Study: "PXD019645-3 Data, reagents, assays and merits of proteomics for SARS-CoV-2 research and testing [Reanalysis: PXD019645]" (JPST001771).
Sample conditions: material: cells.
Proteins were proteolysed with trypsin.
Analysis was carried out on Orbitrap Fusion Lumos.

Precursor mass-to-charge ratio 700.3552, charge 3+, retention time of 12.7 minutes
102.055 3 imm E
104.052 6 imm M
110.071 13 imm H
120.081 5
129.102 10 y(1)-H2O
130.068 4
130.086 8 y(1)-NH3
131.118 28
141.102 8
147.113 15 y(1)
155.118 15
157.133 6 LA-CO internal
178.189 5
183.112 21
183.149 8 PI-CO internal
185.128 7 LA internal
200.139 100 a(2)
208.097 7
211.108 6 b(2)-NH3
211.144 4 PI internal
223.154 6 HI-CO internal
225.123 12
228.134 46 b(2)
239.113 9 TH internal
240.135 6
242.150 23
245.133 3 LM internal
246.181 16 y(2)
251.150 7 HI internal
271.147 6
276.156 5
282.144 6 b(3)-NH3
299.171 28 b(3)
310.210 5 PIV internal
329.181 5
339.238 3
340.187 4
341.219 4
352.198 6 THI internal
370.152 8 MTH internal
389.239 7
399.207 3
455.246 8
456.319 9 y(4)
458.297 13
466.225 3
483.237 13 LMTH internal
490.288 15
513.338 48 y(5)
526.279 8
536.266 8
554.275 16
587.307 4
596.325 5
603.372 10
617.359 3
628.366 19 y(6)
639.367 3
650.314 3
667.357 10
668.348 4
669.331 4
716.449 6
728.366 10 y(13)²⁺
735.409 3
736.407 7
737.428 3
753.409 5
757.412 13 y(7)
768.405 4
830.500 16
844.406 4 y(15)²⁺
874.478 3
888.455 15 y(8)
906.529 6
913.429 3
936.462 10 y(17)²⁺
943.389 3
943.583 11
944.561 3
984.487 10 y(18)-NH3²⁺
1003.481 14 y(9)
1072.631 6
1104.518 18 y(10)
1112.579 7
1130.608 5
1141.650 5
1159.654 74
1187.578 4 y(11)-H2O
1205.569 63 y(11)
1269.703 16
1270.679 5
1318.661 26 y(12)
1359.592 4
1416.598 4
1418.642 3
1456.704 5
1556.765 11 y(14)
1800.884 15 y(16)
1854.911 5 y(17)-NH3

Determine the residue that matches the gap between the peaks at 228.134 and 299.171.
gap=71.037; residue=alanine (A); residue mass=71.037

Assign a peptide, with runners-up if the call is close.
NLALMTHITTDMEDGPIVK, 0.99

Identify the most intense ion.
Peak at m/z 200.139, assigned a(2): the first 2 residues (NL), charge 1+, minus CO.

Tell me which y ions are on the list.
y1, y2, y4, y5, y6, y7, y8, y9, y10, y11, y12, y13, y14, y15, y16 and y17.

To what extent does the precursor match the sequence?
The error is 0.0 ppm relative to the theoretical m/z of 700.3552.

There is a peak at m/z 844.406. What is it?
It is y(15)²⁺ at m/z 844.406: the last 15 residues (MTHITTDMEDGPIVK), charge 2+.